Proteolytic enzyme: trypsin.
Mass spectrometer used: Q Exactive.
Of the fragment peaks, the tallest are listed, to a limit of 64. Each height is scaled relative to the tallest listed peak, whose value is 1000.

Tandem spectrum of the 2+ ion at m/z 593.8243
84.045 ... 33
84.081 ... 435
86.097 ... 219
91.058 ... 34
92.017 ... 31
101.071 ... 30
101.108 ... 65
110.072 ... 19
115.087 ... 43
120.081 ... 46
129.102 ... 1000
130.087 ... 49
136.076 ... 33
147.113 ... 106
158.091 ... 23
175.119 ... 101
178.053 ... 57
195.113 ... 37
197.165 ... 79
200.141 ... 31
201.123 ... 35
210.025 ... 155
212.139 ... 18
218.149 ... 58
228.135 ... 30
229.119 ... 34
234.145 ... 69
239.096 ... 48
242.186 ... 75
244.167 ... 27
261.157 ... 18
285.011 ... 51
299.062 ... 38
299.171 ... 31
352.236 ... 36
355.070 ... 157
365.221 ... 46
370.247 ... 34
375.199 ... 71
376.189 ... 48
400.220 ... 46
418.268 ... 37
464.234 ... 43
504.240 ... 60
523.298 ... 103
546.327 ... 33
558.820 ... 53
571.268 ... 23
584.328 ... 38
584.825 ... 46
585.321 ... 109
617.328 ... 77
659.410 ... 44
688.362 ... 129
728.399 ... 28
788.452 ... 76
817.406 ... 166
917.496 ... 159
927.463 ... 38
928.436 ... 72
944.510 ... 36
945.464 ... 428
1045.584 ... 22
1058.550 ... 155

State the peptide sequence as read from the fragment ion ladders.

For the precursor at m/z 593.8243 in charge state 2+, the neutral mass is 1185.634 Da.

Series: y; read from: C-terminus; start: water plus a proton (19.018):
y1 175.119: +156.101 = R
y3 375.199: +200.080 = tentatively A + E, order unknown
y4 504.240: +129.041 = E
y5 617.328: +113.088 = L/I
y6 688.362: +71.034 = A
y7 817.406: +129.044 = E
y8 945.464: +128.058 = Q
y9 1058.550: +113.086 = L/I
Difference between MH+ and the last y ion: 128.09 = K

Take a proton (1.007) as the start and read the b series from the N-terminus:
b2 242.186: +241.179 = tentatively K + L/I, order unknown
b3 370.247: +128.061 = Q

That gives KLQEALE[gap 200.080]R; these steps do not settle the rest. Leu and Ile weigh the same, so both are written L.

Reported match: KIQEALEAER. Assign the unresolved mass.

200.080: AE, 200.080 by calculation
Total: 1185.635 Da calculated, 1185.634 Da from the precursor.

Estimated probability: 0.99
Assignments: 84.045 immonium E-H2O, 84.081 immonium K-NH3, 86.097 immonium L/I, 101.071 immonium Q, 101.108 a1, 158.091 y1-NH3, 175.119 y1, 242.186 b2, 352.236 b3-H2O, 370.247 b3, 375.199 y3, 464.234 y8-H2O^2+, 504.240 y4, 584.825 p-H2O^2+, 617.328 y5, 688.362 y6, 817.406 y7, 927.463 y8-H2O, 928.436 y8-NH3, 945.464 y8, 1058.550 y9
Probable co-eluting peptide: AAKEELQALSK [z=2] - 147.113 y1, 234.145 y2, 400.220 b4, 418.268 y4, 546.327 y5, 659.410 y6, 788.452 y7, 917.496 y8, 1045.584 y9